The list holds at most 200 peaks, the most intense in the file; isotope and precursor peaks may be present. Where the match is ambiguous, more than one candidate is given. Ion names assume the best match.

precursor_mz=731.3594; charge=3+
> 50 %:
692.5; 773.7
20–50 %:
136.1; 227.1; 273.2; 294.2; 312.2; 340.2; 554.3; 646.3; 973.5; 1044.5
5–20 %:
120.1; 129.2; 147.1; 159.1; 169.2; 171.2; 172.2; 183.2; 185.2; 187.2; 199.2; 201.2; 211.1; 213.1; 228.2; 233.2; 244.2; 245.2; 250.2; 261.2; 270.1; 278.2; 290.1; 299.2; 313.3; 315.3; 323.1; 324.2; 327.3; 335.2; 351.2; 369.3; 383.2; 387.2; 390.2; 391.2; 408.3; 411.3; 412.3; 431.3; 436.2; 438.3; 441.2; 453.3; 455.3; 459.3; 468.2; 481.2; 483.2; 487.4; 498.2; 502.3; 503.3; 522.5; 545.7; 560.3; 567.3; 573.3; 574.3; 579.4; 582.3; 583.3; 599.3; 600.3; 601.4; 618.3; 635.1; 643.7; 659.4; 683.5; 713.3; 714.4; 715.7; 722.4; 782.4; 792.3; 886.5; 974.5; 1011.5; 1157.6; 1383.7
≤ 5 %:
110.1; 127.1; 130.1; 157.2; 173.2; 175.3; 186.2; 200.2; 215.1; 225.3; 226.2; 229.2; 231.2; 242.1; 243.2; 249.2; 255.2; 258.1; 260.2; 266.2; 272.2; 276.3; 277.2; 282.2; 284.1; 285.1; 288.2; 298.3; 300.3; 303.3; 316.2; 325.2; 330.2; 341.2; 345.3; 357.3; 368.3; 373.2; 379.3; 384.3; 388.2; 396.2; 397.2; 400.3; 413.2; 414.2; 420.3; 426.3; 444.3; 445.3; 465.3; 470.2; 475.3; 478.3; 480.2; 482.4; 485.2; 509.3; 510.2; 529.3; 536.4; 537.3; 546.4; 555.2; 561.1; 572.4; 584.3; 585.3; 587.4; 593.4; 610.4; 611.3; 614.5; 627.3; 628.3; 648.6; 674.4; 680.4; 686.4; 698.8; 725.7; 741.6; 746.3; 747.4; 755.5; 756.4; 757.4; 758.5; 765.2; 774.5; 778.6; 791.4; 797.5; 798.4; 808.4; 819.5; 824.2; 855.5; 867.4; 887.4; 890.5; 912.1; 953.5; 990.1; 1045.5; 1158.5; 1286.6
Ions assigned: y1 +K (147.1), y2 +F (294.2), y3 +H (431.3), y4 +E (560.3), y5 +V (659.4), y7 +LN (886.5), y8 +S (973.5), y9 +A (1044.5), y10 +L (1157.6), y12 +PE (1383.7), y12(2+) (692.5), y13(2+) +Y (773.7), b2 +(-17.03)-QV (211.1), b3 +T (312.2), b4 +G (369.3), b4(2+) (185.2), b5 +N (483.2), b6 +Y (646.3), y12-H2O(2+) (683.5), b4-H2O (351.2), a2 (183.2), a3 (284.1), imm. H (110.1), imm. F (120.1), imm. Y (136.1), y4 13C (561.1), y7 13C (887.4), y8 13C (974.5), y9 13C (1045.5), y10 13C (1158.5)
Potential peptides:
1) (-17.03)-QVTGNYYPELASLNVEHFK | 0.99
PTMs: cyclisation to pyroglutamate on the N-terminus; Precursor mass error: -1.0 ppm; Intensity explained: 35%; Backbone bonds with an ion: 15 of 18; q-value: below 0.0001; Order not shown by the fragments: Q1-V2, P8-E9, L13-N14

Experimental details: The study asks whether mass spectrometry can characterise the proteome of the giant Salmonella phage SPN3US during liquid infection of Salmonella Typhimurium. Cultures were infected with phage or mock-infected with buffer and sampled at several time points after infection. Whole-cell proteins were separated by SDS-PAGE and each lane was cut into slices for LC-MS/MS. Recorded for this sample: organism: Salmonella enterica serovar Typhimurium; material: cells; medium: M9CA medium with glucose. The enzyme used for digestion was trypsin. MS instrument: Orbitrap Fusion Lumos. Fragment masses are of low resolution, good to about 0.5 m/z.